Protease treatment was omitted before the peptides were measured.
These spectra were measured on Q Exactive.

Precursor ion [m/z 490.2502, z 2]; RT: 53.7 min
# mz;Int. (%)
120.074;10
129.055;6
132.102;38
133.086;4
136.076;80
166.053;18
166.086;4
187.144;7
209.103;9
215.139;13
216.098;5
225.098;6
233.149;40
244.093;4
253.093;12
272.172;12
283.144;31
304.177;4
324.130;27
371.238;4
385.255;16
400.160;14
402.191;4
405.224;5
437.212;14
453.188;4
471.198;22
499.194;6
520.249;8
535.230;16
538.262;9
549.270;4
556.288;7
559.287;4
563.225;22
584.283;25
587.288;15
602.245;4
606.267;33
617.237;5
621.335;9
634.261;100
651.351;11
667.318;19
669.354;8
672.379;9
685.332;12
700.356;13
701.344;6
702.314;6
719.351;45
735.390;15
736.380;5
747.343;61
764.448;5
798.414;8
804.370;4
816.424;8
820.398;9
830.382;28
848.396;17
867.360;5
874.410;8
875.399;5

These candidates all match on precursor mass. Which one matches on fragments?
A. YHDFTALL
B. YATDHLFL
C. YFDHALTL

C; YFDHALTL. b and y ion matches: 4 for A, 3 for B and 8 for C.

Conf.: 99%
Annotation: 132.102 = y1, 136.076 = immonium Y, 209.103 = int HA, 215.139 = y2-H2O, 225.098 = int DH-CO, 233.149 = y2, 253.093 = int DH, 283.144 = a2, 324.130 = int DHA, 400.160 = int FDH, 437.212 = int DHAL, 471.198 = int FDHA, 535.230 = a4, 563.225 = b4, 606.267 = a5, 634.261 = b5, 651.351 = y6-H2O, 669.354 = y6, 719.351 = a6, 747.343 = b6, 798.414 = y7-H2O, 816.424 = y7, 820.398 = a7, 830.382 = b7-H2O, 848.396 = b7